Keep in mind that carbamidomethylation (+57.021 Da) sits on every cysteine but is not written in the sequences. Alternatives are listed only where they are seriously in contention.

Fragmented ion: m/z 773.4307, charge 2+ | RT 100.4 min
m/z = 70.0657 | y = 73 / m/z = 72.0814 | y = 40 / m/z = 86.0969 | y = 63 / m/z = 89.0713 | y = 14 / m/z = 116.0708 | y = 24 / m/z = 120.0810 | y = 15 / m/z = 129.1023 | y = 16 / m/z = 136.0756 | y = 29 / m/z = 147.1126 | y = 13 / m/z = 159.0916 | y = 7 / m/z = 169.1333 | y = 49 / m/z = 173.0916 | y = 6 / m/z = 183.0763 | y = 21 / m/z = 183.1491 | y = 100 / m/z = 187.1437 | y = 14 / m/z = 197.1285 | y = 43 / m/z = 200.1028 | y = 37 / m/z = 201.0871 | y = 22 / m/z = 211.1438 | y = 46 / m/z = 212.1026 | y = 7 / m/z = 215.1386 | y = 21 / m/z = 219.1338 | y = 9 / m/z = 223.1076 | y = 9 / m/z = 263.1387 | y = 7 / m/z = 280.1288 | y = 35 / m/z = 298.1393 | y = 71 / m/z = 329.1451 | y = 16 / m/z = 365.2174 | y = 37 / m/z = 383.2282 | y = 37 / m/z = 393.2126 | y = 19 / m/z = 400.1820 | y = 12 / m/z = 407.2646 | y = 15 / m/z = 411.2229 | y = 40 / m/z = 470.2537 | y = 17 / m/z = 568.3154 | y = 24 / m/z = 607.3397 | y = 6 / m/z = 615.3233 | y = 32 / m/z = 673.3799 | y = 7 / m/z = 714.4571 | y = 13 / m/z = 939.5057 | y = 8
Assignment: EAPIPVPNIPGQWK
Probability: 90%
Lower-ranked matches: none found
PTMs: none
Elemental formula: C73H112N18O19
Calculated mass: 1544.8351 Da
Explained intensity: 76%
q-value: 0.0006
Protein match: DNA topoisomerase I (CNAG_04190, J9VR61)
Residues: 484-497
Species: Cryptococcus neoformans
Observed mass: 1544.847 Da
Order not fixed by the main ion series: E1-A2, P5-V6, P7-I9, P10-W13
Labelled peaks:
70.0657 P immonium
72.0814 V immonium
86.0969 L/I immonium
129.1023 y1-H2O
147.1126 y1
159.0916 W immonium
169.1333 int. PV-CO
173.0916 a2
183.0763 b2-H2O
183.1491 int. PI-CO
197.1285 int. PV
201.0871 b2
211.1438 int. PI
212.1026 int. PN
280.1288 b3-H2O
298.1393 b3
383.2282 a4
393.2126 b4-H2O
407.2646 int. PIPV
411.2229 b4
470.2537 y8++
568.3154 y10++
607.3397 b6
615.3233 y5
673.3799 y12++
939.5057 y8

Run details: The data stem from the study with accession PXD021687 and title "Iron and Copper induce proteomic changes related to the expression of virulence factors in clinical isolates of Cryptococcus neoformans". Organism: Cryptococcus neoformans VNI. Conditions of this sample: strain: clinical isolate 2807 (VNI); material: cytoplasmic protein extract of yeast cells; medium: minimal medium. Digestion enzyme: trypsin. Instrument: Q Exactive HF.